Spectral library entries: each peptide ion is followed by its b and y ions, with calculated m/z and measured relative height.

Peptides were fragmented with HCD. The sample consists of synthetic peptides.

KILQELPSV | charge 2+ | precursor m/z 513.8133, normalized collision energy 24
118.086 | 110 [y1];
205.118 | 40 [y2];
242.186 | 20 [b2];
302.171 | 929 [y3];
355.270 | 60 [b3];
363.231 | 40 [b6^2+];
411.758 | 50 [b7^2+];
415.255 | 100 [y4];
455.274 | 40 [b8^2+];
483.329 | 50 [b4];
544.298 | 20 [y5];
612.372 | 160 [b5];
672.356 | 30 [y6];
725.456 | 999 [b6];
785.440 | 20 [y7];
822.508 | 10 [b7];
909.540 | 200 [b8]

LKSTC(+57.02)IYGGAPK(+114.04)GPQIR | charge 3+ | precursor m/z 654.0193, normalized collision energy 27
175.119 | 30 [y1];
242.186 | 60 [b2];
257.161 | 10 [y4^2+];
455.267 | 999 [y7^2+];
490.785 | 60 [y8^2+];
513.314 | 60 [y4];
526.266 | 10 [b10^2+];
547.807 | 30 [y10^2+];
570.336 | 230 [y5];
590.297 | 20 [b5];
629.339 | 40 [y11^2+];
685.881 | 20 [y12^2+];
695.861 | 20 [b12^2+];
703.381 | 50 [b6];
724.372 | 20 [b13^2+];
765.896 | 30 [y13^2+];
812.474 | 70 [y6];
816.420 | 30 [y14^2+];
836.927 | 10 [b15^2+];
859.936 | 140 [y15^2+];
866.444 | 30 [b7];
909.526 | 300 [y7];
923.466 | 20 [b8];
923.983 | 30 [y16^2+];
980.487 | 70 [b9];
1037.585 | 30 [y9];
1051.524 | 270 [b10];
1094.607 | 80 [y10];
1257.670 | 60 [y11];
1370.754 | 10 [y12]

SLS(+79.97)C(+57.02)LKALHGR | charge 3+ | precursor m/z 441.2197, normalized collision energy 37
175.119 | 200 [y1];
185.103 | 240 [y3^2+];
201.123 | 100 [b2];
232.140 | 390 [y2];
241.645 | 50 [y4^2+];
277.164 | 50 [y5^2+];
341.211 | 180 [y6^2+];
369.199 | 629 [y3];
397.753 | 50 [y7^2+];
477.769 | 30 [y8^2+];
482.283 | 470 [y4];
553.320 | 999 [y5];
681.415 | 529 [y6];
794.500 | 100 [y7]

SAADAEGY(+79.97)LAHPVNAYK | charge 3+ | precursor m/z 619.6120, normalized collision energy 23
147.113 | 20 [y1];
159.076 | 420 [b2];
230.114 | 150 [b3];
310.176 | 20 [y2];
345.140 | 140 [b4];
381.213 | 10 [y3];
414.722 | 10 [y7^2+];
416.178 | 70 [b5];
450.240 | 10 [y8^2+];
495.256 | 20 [y4];
506.782 | 20 [y9^2+];
545.220 | 40 [b6];
628.297 | 60 [y10^2+];
656.808 | 749 [y11^2+];
691.377 | 170 [y6];
721.329 | 490 [y12^2+];
756.848 | 649 [y13^2+];
814.361 | 819 [y14^2+];
828.436 | 50 [y7];
849.880 | 999 [y15^2+];
885.398 | 30 [y16^2+];
899.473 | 30 [y8];
1012.557 | 20 [y9];
1312.609 | 10 [y11]